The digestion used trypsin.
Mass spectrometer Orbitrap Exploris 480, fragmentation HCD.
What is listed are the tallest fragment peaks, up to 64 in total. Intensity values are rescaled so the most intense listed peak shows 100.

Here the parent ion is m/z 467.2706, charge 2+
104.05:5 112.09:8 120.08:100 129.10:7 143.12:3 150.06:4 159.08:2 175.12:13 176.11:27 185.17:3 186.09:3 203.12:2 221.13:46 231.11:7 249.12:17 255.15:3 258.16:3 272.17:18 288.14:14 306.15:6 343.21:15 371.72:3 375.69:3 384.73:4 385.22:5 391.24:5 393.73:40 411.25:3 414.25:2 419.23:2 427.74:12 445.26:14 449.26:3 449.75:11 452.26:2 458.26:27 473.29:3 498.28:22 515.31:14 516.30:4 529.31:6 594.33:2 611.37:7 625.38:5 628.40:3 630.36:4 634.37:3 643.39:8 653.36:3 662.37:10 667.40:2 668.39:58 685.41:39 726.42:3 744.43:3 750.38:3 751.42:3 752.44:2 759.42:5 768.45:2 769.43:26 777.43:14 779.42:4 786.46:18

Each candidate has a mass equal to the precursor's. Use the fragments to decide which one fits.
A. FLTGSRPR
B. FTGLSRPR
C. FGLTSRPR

B

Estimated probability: 99%
Peak identities:
175.12,y1
272.17,y2
515.31,y4
258.16,y4 2+
628.40,y5
685.41,y6
343.21,y6 2+
786.46,y7
393.73,y7 2+
249.12,b2
306.15,b3
419.23,b4
662.37,b6
759.42,b7
255.15,y2-NH3
411.25,y3-NH3
498.28,y4-NH3
611.37,y5-NH3
667.40,y6-H2O
668.39,y6-NH3
768.45,y7-H2O
769.43,y7-NH3
384.73,y7-H2O 2+
385.22,y7-NH3 2+
231.11,b2-H2O
288.14,b3-H2O
221.13,a2
391.24,a4
634.37,a6
458.26,p-H2O 2+
159.08,int TG
414.25,int GLSR
112.09,imm(R-NH3)
120.08,imm(F)